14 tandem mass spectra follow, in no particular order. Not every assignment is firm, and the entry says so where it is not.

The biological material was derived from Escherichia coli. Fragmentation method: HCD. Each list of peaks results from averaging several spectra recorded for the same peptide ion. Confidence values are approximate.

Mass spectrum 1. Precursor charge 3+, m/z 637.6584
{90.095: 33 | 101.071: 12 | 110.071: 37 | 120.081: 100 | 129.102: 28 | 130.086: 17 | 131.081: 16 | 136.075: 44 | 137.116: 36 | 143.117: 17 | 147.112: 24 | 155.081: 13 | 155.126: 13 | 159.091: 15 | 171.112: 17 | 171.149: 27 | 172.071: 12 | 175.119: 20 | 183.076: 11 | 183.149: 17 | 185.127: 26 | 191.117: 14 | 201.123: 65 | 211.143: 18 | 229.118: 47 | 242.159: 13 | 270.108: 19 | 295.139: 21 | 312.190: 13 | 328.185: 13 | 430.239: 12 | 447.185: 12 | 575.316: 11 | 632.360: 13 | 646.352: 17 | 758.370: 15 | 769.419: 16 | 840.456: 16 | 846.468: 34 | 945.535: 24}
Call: E[-18.0106]ASAGNFADLLAHSDGLIK [90%]
Modified residues: cyclisation to pyroglutamate on E1 | Intensity explained: 32% | Bond coverage: 6 of 18
Matched peaks:
110.071,immonium H
120.081,immonium F
129.102,y1-H2O
130.086,y1-NH3
147.112,y1
155.081,a2
183.076,b2
270.108,b3
632.360,y6
769.419,y7
840.456,y8

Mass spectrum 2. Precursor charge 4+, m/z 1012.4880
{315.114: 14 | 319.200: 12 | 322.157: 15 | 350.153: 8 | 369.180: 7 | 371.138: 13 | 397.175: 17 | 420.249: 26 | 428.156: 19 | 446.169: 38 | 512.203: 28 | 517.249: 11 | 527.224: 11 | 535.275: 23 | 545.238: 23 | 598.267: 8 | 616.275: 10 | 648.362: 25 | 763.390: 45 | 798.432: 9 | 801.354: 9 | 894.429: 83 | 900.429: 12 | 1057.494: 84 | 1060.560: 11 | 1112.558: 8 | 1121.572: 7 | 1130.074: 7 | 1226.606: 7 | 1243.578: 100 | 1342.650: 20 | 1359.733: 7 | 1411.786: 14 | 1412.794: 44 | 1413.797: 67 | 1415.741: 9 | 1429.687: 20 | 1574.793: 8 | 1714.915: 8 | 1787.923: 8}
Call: DSWGVAGQVGLDYLINRDWLLN[+0.9840]MSVWYMDIDTTAK [80%]; DSWGVAGQVGLDYLIN[+0.9840]RDWLLNMSVWYMDIDTTAK [20%]
The peaks do not settle the modification site.
Matched peaks, taking the likeliest candidate:
319.200,y3
322.157,internal WY-CO
350.153,internal WY
371.138,b3-H2O
420.249,y4
428.156,b4-H2O
446.169,b4
517.249,a5
527.224,b5-H2O
535.275,y5
545.238,b5
598.267,b6-H2O
616.275,b6
648.362,y6
763.390,y7
801.354,b8
894.429,y8
900.429,b9
1057.494,y9
1121.572,b20-NH3++
1130.074,b20++
1243.578,y10
1342.650,y11
1429.687,y12
1574.793,b15

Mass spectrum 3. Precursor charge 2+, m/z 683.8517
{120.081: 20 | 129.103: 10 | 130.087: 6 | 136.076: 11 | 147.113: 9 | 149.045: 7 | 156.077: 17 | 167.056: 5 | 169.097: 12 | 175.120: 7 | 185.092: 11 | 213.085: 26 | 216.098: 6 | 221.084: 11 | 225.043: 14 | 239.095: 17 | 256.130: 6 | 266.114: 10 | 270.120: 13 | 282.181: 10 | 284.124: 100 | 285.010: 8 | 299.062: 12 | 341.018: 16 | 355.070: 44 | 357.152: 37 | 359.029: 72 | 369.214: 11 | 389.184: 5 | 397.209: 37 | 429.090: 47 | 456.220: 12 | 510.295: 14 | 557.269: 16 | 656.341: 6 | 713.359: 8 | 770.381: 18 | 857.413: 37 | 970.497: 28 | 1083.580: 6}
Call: DPALLSGGVTVSGGH [99%]
Modified residues: none | Intensity explained: 57% | Bond coverage: 12 of 14
Matched peaks:
156.077,y1
169.097,internal PA
185.092,a2
213.085,b2
256.130,a3
266.114,b3-H2O
270.120,y3
282.181,internal PAL
284.124,b3
357.152,y4
369.214,a4
397.209,b4
456.220,y5
510.295,b5
557.269,y6
656.341,y7
713.359,y8
770.381,y9
857.413,y10
970.497,y11
1083.580,y12

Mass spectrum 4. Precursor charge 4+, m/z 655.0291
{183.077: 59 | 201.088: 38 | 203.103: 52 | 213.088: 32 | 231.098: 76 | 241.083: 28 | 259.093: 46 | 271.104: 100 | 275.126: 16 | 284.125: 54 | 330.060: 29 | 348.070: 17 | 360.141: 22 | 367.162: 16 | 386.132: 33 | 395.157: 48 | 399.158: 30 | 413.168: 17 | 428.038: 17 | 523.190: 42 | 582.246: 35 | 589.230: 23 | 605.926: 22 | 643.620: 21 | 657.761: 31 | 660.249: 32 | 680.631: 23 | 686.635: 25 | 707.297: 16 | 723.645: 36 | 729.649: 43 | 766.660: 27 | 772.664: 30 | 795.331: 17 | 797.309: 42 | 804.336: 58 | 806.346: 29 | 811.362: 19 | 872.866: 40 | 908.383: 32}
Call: EATEEELAHGHVHGAHDHHHDHD [99%]
Modified residues: none | Intensity explained: 83% | Bond coverage: 16 of 22
Matched peaks:
183.077,b2-H2O
201.088,b2
203.103,internal TE-CO
213.088,internal TE-H2O
231.098,internal TE
241.083,internal EE-H2O
259.093,internal EE
271.104,y2
275.126,internal HH
284.125,b3-H2O
360.141,internal TEE
386.132,y3
399.158,y6++
413.168,b4-H2O
523.190,y4
582.246,y15+++
589.230,y10++
605.926,y16+++
643.620,y17+++
657.761,y11++
660.249,y5
686.635,y18+++
707.297,y12++
729.649,y19+++
772.664,y20+++
795.331,y14-H2O++
797.309,y6
804.336,y14++
806.346,y21+++
872.866,y15++
908.383,y16++

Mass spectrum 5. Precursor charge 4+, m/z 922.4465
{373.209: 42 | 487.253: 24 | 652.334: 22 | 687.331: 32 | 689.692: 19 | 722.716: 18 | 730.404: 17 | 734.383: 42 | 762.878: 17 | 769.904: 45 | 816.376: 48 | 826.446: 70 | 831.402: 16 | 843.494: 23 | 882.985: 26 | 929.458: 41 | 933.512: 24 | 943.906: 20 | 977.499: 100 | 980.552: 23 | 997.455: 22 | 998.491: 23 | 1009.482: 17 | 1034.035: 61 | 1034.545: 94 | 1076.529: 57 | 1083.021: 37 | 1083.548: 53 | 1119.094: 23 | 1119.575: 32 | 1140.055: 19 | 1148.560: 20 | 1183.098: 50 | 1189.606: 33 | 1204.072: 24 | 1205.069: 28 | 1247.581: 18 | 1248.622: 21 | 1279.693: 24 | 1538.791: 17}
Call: EDPSFRVWTDEESN[+0.9840]QTIIAGMGELHLDIIVDR [90%]
Modified residues: deamidation on N14 | Intensity explained: 24% | Bond coverage: 10 of 31
Matched peaks:
730.404,y6
734.383,y13++
769.904,y14++
826.446,y15++
831.402,b7
843.494,y7
882.985,y16++
933.512,y17++
980.552,y8
1279.693,y11
1538.791,y14

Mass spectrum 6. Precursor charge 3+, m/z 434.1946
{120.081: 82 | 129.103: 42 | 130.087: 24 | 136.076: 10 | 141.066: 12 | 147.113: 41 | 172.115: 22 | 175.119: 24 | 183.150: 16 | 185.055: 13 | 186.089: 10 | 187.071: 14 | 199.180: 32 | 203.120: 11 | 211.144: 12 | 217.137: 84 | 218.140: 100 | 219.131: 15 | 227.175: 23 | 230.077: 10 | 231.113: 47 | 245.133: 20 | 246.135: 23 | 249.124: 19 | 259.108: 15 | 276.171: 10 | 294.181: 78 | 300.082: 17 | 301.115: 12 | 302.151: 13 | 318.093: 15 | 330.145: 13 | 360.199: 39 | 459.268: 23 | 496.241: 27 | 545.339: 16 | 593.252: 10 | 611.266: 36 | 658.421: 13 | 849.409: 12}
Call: EFADNLDSDFK [90%]
Modified residues: none | Intensity explained: 42% | Bond coverage: 4 of 10
Matched peaks:
120.081,immonium F
129.103,y1-H2O
130.087,y1-NH3
147.113,y1
249.124,a2
259.108,b2-H2O
276.171,y2-H2O
294.181,y2
300.082,internal DSD-H2O
301.115,internal ADN
318.093,internal DSD
330.145,b3-H2O
496.241,y4
593.252,y5-H2O
611.266,y5

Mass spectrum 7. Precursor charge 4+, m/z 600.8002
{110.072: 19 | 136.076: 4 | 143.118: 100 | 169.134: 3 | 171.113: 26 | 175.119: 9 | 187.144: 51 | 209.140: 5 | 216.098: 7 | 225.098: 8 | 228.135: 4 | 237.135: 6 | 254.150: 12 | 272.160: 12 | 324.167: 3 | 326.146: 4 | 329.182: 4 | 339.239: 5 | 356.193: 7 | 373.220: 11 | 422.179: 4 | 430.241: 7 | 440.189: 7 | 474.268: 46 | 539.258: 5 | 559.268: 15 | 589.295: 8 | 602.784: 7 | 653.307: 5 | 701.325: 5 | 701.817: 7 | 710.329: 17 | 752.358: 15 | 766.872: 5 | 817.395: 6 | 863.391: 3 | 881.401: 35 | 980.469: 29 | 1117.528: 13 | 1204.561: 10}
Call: E[-18.0106]EKARGITIN[+0.9840]TSHVEYDTPTR [75%]; E[-18.0106]EKAR[+0.9840]GITINTSHVEYDTPTR [20%]
The peaks do not settle the modification site.
Matched peaks, taking the likeliest candidate:
110.072,immonium H
136.076,immonium Y
143.118,internal GI-CO
171.113,internal GI
175.119,y1
209.140,internal HV-CO
225.098,internal SH
237.135,internal HV
254.150,internal GIT-H2O
272.160,internal GIT
324.167,internal SHV
326.146,internal TSH
329.182,internal EKA
356.193,y3-NH3
373.220,y3
474.268,y4
559.268,y9++
589.295,y5
602.784,y10++
653.307,y11++
701.817,y12-H2O++
752.358,y6
863.391,y7-H2O
881.401,y7
980.469,y8
1117.528,y9
1204.561,y10

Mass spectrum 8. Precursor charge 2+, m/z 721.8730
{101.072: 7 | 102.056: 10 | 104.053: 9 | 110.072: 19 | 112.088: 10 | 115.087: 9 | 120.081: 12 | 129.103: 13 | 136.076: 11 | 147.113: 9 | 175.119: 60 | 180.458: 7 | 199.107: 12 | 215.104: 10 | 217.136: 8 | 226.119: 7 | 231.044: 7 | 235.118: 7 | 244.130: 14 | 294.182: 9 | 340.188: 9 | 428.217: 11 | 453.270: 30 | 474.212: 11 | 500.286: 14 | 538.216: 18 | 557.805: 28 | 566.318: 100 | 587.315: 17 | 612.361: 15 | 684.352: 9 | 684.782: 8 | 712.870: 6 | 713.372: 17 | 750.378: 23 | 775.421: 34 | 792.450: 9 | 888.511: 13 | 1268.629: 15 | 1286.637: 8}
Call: E[-18.0106]AEPEIYNAIRR [90%]
Modified residues: cyclisation to pyroglutamate on E1 | Intensity explained: 57% | Bond coverage: 4 of 11
Matched peaks:
102.056,immonium E
112.088,immonium R-NH3
136.076,immonium Y
175.119,y1
340.188,internal PEI
453.270,y7++
538.216,b5
557.805,y9-NH3++
566.318,y9++
612.361,y5-NH3
712.870,parent-H2O++
775.421,y6-NH3
792.450,y6
888.511,y7-NH3
1268.629,b11

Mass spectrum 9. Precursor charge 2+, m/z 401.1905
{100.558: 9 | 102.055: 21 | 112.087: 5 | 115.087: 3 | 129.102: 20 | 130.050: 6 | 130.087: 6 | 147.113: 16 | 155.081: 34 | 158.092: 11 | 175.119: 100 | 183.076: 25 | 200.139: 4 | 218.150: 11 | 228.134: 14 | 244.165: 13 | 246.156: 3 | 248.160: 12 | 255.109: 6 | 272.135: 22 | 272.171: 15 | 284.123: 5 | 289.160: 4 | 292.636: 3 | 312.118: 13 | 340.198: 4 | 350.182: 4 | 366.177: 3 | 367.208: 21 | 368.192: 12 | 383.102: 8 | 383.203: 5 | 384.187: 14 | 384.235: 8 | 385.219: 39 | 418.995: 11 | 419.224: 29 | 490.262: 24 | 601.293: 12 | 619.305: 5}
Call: E[-18.0106]AEAGNTK [99%]
Modified residues: cyclisation to pyroglutamate on E1 | Intensity explained: 38% | Bond coverage: 5 of 7
Matched peaks:
102.055,immonium E
129.102,y1-H2O
130.087,y1-NH3
147.113,y1
155.081,a2
183.076,b2
248.160,y2
284.123,a3
312.118,b3
419.224,y4
490.262,y5
601.293,y6-H2O
619.305,y6

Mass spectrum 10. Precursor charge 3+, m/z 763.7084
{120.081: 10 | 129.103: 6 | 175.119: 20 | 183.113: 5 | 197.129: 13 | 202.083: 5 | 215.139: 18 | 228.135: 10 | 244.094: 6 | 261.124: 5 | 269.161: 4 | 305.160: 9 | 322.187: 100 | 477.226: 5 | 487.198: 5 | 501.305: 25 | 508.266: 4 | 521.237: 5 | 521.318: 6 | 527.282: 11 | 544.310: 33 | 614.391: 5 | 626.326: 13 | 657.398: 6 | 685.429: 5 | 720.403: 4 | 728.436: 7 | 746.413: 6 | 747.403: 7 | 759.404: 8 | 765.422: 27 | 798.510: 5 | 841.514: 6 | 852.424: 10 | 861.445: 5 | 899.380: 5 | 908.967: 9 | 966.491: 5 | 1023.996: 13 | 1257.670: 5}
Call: EIDDLADRPGAGFAVSEENKR [90%]
Modified residues: none | Intensity explained: 21% | Bond coverage: 7 of 20
Matched peaks:
120.081,immonium F
175.119,y1
215.139,a2
759.404,y14++
852.424,y16++
861.445,y7
908.967,y17++
966.491,y18++
1023.996,y19++

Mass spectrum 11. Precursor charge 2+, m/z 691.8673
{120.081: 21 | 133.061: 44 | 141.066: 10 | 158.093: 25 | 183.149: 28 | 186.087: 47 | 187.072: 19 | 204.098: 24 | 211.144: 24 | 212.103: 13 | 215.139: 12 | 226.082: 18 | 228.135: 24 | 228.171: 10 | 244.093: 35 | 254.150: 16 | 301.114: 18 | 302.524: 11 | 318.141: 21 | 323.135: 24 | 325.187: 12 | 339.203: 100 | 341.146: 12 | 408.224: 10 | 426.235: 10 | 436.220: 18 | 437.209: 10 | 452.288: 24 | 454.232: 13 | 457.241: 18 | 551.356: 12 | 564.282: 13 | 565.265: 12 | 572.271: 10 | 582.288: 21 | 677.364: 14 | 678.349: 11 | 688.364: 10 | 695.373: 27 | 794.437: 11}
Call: ENPLQIVGTINAN [99%]
Modified residues: none | Intensity explained: 84% | Bond coverage: 9 of 12
Matched peaks:
133.061,y1
183.149,internal PL-CO
186.087,y2-H2O
187.072,y2-NH3
204.098,y2
211.144,internal PL
212.103,internal NP
215.139,internal TI
226.082,b2-H2O
228.135,internal IN
244.093,b2
301.114,y3-NH3
318.141,y3
323.135,b3-H2O
325.187,internal NPL
339.203,internal PLQ
341.146,b3
426.235,a4
436.220,b4-H2O
452.288,internal PLQI
454.232,b4
551.356,internal PLQIV
564.282,b5-H2O
565.265,b5-NH3
572.271,y6-NH3
582.288,b5
677.364,b6-H2O
678.349,b6-NH3
688.364,y7
695.373,b6
794.437,b7

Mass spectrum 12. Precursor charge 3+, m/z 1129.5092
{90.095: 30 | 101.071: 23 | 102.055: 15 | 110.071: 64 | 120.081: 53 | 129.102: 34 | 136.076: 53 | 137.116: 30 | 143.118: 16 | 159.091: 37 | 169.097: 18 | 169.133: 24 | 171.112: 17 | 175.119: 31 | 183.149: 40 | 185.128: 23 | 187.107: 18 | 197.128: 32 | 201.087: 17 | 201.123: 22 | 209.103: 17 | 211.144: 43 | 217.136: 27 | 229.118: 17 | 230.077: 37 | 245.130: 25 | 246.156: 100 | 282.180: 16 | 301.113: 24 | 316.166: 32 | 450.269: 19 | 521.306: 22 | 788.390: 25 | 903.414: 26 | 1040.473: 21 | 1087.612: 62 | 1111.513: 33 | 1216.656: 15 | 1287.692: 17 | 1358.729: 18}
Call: DNAC[+57.0215]QDYLAHLDGFNIEWLAHDEQAVDAR [90%]
Modified residues: carbamidomethylation on C4 | Intensity explained: 55% | Bond coverage: 8 of 28
Matched peaks:
101.071,immonium Q
102.055,immonium E
110.071,immonium H
120.081,immonium F
136.076,immonium Y
143.118,internal AV-CO
159.091,immonium W
171.112,internal AV
175.119,y1
185.128,internal LA
201.123,internal LD-CO
209.103,internal AH
229.118,internal LD
230.077,b2
246.156,y2
301.113,b3
788.390,y7
903.414,y8
1040.473,y9
1111.513,y10

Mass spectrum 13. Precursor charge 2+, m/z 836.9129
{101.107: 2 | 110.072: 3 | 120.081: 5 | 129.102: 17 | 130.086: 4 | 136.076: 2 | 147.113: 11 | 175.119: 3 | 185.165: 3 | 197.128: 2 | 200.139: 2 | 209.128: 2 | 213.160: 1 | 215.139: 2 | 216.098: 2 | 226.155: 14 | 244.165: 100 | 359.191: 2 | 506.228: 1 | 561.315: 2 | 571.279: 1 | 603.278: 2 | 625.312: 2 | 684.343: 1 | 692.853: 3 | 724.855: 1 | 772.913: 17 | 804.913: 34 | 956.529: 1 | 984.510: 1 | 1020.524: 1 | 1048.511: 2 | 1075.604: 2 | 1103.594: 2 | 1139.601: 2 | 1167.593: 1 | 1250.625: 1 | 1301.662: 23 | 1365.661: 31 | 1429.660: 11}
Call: E[-18.0106]IPM[+15.9949]RPGQLFM[+15.9949]DPK [99%]
Modified residues: cyclisation to pyroglutamate on E1, oxidation on M4 and oxidation on M11 | Intensity explained: 79% | Bond coverage: 7 of 13
Matched peaks:
101.107,immonium K
120.081,immonium F
129.102,y1-H2O
130.086,y1-NH3
147.113,y1
197.128,a2
226.155,y2-H2O
244.165,y2
359.191,y3
506.228,y4
561.315,b5-CH4SO
625.312,b5
692.853,y12-CH4SO++
724.855,y12++
804.913,parent-CH4SO++
956.529,b9-CH4SO
984.510,y9-CH4SO
1020.524,b9
1048.511,y9
1103.594,b10-CH4SO
1139.601,a10
1167.593,b10
1250.625,b11-CH4SO
1365.661,b12-CH4SO
1429.660,b12

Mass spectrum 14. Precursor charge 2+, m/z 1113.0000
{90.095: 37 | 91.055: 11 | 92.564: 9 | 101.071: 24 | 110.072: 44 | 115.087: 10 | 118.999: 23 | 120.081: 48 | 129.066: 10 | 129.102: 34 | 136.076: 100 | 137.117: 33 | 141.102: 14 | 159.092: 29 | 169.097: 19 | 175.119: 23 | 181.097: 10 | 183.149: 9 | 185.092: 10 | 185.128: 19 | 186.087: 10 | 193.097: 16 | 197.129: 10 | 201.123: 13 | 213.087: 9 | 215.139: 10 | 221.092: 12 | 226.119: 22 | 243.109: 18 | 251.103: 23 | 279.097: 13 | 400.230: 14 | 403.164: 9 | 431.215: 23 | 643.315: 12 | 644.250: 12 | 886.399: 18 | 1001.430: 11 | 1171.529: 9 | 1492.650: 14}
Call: DYGGQLVACFAVDQDENPQR [90%]
Modified residues: none | Intensity explained: 41% | Bond coverage: 8 of 19
Matched peaks:
101.071,immonium Q
120.081,immonium F
136.076,immonium Y
175.119,y1
243.109,internal GGQ
251.103,a2
279.097,b2
400.230,y3
643.315,y5
886.399,y7
1001.430,y8
1171.529,y10
1492.650,y13